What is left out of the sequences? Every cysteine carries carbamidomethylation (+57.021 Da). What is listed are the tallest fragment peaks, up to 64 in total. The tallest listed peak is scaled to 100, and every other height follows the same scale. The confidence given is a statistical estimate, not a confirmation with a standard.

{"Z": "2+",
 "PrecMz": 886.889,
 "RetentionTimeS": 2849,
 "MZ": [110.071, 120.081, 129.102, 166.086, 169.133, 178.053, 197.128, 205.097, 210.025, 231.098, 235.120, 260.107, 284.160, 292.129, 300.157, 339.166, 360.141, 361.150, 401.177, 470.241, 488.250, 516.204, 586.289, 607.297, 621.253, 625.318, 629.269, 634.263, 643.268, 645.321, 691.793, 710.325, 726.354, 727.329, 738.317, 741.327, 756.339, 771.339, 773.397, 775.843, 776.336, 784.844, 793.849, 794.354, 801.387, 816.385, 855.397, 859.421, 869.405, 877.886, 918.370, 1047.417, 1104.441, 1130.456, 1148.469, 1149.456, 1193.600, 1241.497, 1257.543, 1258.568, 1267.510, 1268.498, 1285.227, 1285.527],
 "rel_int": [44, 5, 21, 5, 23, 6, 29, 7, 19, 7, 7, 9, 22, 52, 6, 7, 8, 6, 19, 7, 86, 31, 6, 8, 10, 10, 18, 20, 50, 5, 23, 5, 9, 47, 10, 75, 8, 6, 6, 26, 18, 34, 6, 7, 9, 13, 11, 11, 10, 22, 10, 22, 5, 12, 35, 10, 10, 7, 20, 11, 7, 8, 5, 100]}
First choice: REDDTATEETHPVSW (0.99)
Mods: none; Molecular formula: C74H109N21O30; Theoretical neutral mass: 1771.7649 Da; Cleavages seen: 9 of 14; Taxon: Homo sapiens
Fragment assignments:
110.071  imm H
169.133  internal-PV-CO
197.128  internal-PV
205.097  y1+
231.098  internal-TE
235.120  internal-HP
284.160  internal-PVS
292.129  y2+
360.141  internal-TEE
401.177  b3+
470.241  y4-H2O+
488.250  y4+
516.204  b4+
607.297  y5-H2O+
634.263  b11-H2O++
643.268  b11++
691.793  b12++
726.354  y6+
741.327  b13++
775.843  b14-H2O++
776.336  b14-NH3++
784.844  b14++
855.397  y7+
877.886  precursor-H2O++
918.370  b8+
1047.417  b9+
1130.456  b10-H2O+
1148.469  b10+
1267.510  b11-H2O+
1268.498  b11-NH3+
1285.527  b11+

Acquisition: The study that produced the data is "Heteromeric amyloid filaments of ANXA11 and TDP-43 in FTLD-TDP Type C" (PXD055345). Taxon: Homo sapiens. Recorded for this sample: material: prefrontal cortex, sarkosyl-insoluble filament extract; clinical group: FTLD-TDP type C; extract: sarkosyl-insoluble, chymotrypsin digest; fraction: 1. Proteolysis: chymotrypsin. The fragmentation method was HCD, and the measurements were made on Q Exactive Plus.